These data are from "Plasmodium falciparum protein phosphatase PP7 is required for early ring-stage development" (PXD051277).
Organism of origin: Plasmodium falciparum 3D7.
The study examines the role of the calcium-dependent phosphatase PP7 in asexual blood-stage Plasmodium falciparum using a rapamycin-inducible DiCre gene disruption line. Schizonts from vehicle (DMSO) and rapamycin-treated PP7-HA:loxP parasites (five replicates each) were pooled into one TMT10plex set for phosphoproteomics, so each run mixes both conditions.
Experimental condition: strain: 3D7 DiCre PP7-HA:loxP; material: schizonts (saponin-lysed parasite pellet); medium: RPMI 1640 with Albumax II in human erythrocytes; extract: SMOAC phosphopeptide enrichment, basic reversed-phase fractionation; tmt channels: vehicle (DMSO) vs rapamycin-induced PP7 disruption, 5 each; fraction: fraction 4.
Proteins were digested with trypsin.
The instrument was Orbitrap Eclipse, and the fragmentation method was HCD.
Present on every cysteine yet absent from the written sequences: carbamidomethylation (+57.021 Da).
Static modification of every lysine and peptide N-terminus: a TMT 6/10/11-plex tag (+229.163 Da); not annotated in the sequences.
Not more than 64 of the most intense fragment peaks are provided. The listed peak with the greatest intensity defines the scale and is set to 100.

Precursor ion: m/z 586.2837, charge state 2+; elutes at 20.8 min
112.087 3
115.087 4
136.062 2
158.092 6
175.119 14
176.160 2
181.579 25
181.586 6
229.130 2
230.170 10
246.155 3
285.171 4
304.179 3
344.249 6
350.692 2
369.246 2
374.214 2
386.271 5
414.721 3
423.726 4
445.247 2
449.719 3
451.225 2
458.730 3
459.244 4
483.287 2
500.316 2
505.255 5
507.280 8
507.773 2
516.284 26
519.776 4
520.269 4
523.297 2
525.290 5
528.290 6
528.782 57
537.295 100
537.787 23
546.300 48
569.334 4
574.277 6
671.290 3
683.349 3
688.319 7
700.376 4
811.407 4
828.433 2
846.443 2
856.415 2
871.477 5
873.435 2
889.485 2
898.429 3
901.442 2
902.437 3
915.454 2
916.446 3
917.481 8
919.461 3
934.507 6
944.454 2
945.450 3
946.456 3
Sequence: RNS(+79.97)MQAR
Confidence: high
Modifications: phosphorylation on S3
Molecular formula: C40[13C]4H80N16[15N]O16PS
Theoretical neutral mass: 1170.5532 Da
Error: -0.3 ppm
Intensity explained: 36%
Cleavages seen: 6 of 6
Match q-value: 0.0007
Protein match: Uncharacterized protein (PF3D7_1034500, Q8IJ65)
Taxon: Plasmodium falciparum
Precursor neutral mass: 1170.553 Da
Order not shown by the fragments: none
Fragment ions:
537.295	p-H3PO4(2+)
175.119	y1
230.170	tag ion
688.319	y6-H3PO4
574.277	y5-H3PO4
158.092	y1-NH3
505.255	y4
386.271	b1
569.334	b3-H3PO4
700.376	b4-H3PO4
112.087	immonium R-NH3
414.721	b5-H3PO4(2+)
246.155	y2
828.433	b5-H3PO4
374.214	y3
483.287	b2-NH3
500.316	b2
229.130	y2-NH3
350.692	b4-H3PO4(2+)